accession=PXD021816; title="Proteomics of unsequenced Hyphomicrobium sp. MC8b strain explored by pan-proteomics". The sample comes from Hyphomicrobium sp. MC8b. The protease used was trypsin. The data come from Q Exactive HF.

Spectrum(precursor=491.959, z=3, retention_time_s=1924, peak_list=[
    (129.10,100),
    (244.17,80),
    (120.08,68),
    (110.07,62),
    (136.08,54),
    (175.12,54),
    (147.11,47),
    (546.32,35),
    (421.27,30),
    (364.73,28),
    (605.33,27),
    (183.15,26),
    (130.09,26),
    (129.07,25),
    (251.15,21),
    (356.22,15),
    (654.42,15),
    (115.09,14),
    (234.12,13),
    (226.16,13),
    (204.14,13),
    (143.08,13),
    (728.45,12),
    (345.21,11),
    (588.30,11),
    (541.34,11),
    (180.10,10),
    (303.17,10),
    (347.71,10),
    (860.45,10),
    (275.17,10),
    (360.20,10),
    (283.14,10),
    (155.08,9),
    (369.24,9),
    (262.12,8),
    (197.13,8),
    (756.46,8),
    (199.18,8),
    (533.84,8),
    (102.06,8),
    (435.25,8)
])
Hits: {"NFRKPLILM(ox)TPK": "confident, 99%"}
Modified residues: oxidation on M9 | Formula: C68H116N18O16S | Share of listed intensity explained: 51% | Backbone bonds with an ion: 7 of 11
Fragment assignments: imm F (120.08), y1-18 (129.10), y1-17 (130.09), y1 (147.11), y2-18 (226.16), a2 (234.12), y2 (244.17), b2 (262.12), y5^2 (303.17), y3 (345.21), y5-64 (541.34), b4 (546.32), y5-17 (588.30), y5 (605.33), y6-64 (654.42), a6 (728.45), b6 (756.46)